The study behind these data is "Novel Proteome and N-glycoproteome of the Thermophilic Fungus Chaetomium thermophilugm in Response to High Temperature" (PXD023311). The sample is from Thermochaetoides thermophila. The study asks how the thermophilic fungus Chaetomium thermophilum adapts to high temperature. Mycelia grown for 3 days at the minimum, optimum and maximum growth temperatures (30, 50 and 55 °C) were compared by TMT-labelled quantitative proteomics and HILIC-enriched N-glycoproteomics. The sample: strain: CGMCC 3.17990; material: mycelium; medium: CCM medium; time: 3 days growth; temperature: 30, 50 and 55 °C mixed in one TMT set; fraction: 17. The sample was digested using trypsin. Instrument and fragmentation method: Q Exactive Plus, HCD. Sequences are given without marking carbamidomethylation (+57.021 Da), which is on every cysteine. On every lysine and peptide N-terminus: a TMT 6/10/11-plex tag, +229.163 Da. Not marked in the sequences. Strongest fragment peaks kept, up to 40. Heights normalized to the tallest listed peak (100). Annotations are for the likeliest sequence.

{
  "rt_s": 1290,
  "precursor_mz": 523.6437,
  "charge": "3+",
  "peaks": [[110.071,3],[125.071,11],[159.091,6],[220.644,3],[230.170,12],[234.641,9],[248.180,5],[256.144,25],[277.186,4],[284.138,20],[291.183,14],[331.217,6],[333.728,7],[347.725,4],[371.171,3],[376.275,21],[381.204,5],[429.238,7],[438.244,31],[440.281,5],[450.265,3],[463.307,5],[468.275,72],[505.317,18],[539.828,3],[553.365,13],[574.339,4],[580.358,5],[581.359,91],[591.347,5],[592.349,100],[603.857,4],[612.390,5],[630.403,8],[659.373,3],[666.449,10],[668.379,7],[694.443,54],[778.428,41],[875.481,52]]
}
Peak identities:
376.275,y1 +K
505.317,y2 +E
592.349,y3 +S
778.428,y4 +W
875.481,y5 +P
438.244,y5²⁺
331.217,b1 +T
468.275,b2 +H
234.641,b2²⁺
581.359,b3 +L
291.183,b3²⁺
694.443,b4 +I
347.725,b4²⁺
574.339,y3-H2O
381.204,y4-NH3²⁺
429.238,y5-H2O²⁺
450.265,b2-H2O
440.281,a2
553.365,a3
666.449,a4
256.144,internal-PW-CO
284.138,internal-PW
371.171,internal-PWS
110.071,imm(H)
159.091,imm(W)
230.170,intact tag
Match: THLIPWSEK [firm]
Modifications: only the fixed ones | Molecular formula: C68[13C]8H119N15[15N]2O18 | Monoisotopic mass: 1567.9128 Da | Precursor error: -2.3 ppm | Intensity explained: 89% | Bond coverage: 8 of 8 | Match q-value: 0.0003 | Source protein: Nudix hydrolase domain-containing protein (CTHT_0074180, G0SI19) | Position in protein: 270-278 | Species: Chaetomium thermophilum | Observed mass: 1567.909 Da | Residues whose order the peaks leave open: none